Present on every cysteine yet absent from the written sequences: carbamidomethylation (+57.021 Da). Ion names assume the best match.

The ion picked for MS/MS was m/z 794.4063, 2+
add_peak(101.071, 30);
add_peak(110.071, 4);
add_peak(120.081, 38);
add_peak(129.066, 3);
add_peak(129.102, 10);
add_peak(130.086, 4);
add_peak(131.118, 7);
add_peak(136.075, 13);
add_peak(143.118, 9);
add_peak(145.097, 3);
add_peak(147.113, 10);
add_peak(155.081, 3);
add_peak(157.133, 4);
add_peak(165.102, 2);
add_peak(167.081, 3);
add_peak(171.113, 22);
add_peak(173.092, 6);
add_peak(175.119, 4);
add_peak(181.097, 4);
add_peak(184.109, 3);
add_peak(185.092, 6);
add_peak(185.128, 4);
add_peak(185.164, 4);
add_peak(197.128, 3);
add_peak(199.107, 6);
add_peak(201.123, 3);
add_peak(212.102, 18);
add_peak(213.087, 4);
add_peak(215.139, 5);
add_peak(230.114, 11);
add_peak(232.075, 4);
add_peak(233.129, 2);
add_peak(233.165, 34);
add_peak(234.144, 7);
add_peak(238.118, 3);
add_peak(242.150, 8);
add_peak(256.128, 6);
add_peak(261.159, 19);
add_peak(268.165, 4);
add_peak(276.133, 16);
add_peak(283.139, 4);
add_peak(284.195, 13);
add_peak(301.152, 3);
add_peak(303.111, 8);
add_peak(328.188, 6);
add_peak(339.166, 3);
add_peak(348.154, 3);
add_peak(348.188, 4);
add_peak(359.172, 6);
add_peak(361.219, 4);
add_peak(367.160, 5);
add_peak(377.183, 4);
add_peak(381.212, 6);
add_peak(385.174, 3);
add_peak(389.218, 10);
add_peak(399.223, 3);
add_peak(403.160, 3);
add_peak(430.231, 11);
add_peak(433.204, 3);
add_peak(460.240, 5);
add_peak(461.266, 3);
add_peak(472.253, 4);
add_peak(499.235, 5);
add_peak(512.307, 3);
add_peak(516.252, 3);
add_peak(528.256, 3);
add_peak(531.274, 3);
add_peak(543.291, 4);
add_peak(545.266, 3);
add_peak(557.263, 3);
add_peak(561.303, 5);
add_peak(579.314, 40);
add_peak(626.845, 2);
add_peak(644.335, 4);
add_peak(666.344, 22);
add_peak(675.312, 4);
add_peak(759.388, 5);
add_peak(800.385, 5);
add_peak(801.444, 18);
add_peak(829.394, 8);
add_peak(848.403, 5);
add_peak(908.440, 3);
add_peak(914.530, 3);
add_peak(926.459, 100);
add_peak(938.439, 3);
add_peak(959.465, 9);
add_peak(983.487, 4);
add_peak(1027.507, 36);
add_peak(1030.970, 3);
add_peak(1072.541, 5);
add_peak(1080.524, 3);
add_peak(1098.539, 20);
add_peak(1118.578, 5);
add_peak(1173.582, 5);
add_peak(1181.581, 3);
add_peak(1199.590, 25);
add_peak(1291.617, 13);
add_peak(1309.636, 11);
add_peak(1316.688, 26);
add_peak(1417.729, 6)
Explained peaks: 147.113 = y1+, 234.144 = y2+, 381.212 = y3+, 579.314 = y5+, 666.344 = y6+, 926.459 = y8+, 1027.507 = y9+, 1098.539 = y10+, 1199.590 = y11+, 261.159 = b2+, 389.218 = b3+, 561.303 = b5+, 129.102 = y1-H2O+, 130.086 = y1-NH3+, 908.440 = y8-H2O+, 1080.524 = y10-H2O+, 1181.581 = y11-H2O+, 1309.636 = y12-H2O+, 472.253 = b4-H2O+, 543.291 = b5-H2O+, 644.335 = b6-H2O+, 233.165 = a2+, 361.219 = a3+, 145.097 = internal-TA-CO, 155.081 = internal-TA-H2O, 167.081 = internal-SP-H2O, 171.113 = internal-TP-CO, 173.092 = internal-TA, 181.097 = internal-TP-H2O, 185.092 = internal-SP, 199.107 = internal-TP, 212.102 = internal-QT-H2O, 230.114 = internal-QT, 276.133 = internal-FQ, 283.139 = internal-QTA-H2O, 301.152 = internal-QTA, 348.154 = internal-PYS, 359.172 = internal-FQT-H2O, 377.183 = internal-FQT, 433.204 = internal-ATPY, 101.071 = Imm-Q, 120.081 = Imm-F, 136.075 = Imm-Y
Candidates:
* LFQTATPYSPTFSK: high
Modifications: none; Molecular formula: C75H110N16O22; Calculated mass: 1586.7981 Da; Mass error: -0.0 ppm; Matched intensity: 66%; Cleavages seen: 10 of 13; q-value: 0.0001; Neutral mass: 1586.798 Da; Order taken from the database: L1-F2, P7-Y8, P10-T11

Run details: This sample is of Danio rerio origin. Conditions of this sample: material: larval heads. Proteolysis was carried out with trypsin. Instrument of acquisition: Q Exactive. Processing: isotope clusters collapsed and converted to charge 1; other peaks left as measured.